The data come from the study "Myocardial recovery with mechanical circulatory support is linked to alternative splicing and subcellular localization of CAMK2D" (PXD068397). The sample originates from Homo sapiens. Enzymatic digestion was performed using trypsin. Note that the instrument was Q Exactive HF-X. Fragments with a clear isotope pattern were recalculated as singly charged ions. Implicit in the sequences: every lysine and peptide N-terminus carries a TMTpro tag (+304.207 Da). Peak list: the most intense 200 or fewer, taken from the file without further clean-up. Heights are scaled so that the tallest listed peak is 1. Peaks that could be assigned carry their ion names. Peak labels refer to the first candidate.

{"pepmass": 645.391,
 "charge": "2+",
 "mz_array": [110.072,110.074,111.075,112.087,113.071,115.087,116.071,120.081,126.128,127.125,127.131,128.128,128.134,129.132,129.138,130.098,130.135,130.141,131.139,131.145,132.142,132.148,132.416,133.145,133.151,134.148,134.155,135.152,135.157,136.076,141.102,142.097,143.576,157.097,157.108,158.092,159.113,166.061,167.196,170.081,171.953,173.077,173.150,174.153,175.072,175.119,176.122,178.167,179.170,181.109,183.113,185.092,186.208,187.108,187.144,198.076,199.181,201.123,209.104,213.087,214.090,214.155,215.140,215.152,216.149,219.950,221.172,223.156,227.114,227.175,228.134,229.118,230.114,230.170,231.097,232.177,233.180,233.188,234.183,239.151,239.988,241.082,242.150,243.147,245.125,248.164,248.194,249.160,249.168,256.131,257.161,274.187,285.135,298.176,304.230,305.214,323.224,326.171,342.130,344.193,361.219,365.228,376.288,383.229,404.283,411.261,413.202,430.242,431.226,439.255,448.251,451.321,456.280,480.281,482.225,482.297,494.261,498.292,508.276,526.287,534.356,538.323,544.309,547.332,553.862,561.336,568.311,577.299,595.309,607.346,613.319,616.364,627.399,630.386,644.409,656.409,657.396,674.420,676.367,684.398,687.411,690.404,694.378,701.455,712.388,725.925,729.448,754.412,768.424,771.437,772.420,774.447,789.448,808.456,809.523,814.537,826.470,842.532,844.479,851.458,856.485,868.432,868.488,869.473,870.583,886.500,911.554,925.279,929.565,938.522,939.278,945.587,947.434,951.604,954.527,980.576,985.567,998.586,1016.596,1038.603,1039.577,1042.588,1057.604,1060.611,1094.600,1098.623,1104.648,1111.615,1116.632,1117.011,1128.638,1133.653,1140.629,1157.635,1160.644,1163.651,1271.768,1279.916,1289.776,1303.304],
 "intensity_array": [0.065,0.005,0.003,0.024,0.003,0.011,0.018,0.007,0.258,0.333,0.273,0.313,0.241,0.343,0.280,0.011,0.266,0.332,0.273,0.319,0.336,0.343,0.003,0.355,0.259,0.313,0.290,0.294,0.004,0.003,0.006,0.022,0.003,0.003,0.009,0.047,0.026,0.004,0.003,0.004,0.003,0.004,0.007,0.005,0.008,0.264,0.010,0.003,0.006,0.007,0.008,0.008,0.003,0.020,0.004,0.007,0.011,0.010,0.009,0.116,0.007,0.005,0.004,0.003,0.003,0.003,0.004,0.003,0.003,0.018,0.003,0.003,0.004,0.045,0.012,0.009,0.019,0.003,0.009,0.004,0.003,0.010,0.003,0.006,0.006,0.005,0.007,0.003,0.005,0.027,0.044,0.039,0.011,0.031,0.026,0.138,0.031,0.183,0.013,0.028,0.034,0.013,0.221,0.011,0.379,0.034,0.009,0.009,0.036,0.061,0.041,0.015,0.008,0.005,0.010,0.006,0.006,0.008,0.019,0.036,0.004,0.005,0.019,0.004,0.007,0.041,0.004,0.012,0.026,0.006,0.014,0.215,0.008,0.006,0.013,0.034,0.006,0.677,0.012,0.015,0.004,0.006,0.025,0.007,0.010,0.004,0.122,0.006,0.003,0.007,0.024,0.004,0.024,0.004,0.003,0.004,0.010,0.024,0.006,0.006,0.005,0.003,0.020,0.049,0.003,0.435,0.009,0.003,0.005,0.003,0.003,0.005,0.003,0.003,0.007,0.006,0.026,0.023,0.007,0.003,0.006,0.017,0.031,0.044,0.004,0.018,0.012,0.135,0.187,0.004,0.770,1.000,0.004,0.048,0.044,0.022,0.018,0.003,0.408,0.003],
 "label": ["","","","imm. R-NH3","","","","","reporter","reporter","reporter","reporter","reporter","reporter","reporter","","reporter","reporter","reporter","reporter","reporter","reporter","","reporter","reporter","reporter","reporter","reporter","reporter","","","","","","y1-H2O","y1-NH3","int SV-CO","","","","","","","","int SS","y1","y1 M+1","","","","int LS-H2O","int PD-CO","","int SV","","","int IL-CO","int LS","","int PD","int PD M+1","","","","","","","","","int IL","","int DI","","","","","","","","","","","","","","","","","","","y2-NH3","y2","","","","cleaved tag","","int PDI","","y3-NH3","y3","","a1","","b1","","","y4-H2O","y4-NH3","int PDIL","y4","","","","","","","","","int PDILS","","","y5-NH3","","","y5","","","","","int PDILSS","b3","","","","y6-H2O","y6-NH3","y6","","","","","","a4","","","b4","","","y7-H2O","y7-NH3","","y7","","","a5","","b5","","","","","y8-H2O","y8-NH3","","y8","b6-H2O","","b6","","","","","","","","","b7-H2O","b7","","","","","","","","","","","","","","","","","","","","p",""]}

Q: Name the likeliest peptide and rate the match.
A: VPDILSSVR
Confidence: 0.99
Not ruled out: none in contention

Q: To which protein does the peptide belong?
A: Calcium/calmodulin-dependent protein kinase type II subunit beta (CAMK2B, Q13554), residues 412 to 420.

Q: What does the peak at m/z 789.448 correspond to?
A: The identity of the m/z 789.448 peak is y7: the last 7 residues (DILSSVR), charge 1+.